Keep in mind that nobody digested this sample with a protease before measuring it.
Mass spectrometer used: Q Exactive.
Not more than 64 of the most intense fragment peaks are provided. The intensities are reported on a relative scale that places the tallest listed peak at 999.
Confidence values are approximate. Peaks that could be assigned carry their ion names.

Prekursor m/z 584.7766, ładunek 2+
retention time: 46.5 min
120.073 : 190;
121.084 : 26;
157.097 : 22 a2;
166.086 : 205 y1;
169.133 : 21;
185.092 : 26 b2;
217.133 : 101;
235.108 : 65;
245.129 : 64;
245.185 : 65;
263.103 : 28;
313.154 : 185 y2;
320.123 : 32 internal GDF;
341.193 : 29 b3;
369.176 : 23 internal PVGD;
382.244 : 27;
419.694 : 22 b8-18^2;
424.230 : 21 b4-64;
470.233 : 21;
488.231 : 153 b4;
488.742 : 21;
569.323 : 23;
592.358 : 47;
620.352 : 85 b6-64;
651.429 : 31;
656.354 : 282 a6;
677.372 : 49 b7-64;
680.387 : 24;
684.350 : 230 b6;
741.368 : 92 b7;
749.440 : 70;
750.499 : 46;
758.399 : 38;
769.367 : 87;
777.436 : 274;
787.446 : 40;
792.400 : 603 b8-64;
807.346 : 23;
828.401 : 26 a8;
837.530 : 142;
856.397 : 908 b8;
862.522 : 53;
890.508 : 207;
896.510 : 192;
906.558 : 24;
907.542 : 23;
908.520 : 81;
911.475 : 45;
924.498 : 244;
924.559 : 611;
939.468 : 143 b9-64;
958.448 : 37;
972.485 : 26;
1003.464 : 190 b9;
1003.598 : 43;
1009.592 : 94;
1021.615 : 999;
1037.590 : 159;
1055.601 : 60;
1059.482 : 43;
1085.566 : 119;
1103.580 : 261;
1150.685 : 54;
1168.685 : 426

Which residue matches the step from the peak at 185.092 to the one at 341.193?
Observed difference: 156.101. Matching residue: arginine (R). Residue mass: 156.101.

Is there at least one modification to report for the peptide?
Yes, modified as follows: oxidation on M4.

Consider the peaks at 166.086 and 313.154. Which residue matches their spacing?
The spacing of 147.068 matches phenylalanine (F), whose residue mass is 147.068.

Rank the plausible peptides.
  SPRM[Oxidation]PVGDFF | almost certain
Likely also present: FPSSVRIHLL (2+, m/z 584.85): b2 245.129, y2 245.185, y3 382.244, y5 651.429, y6 750.499, b7 787.446, y7 837.530, b8 924.498, y8 924.559, y9 1021.615, b9 1037.590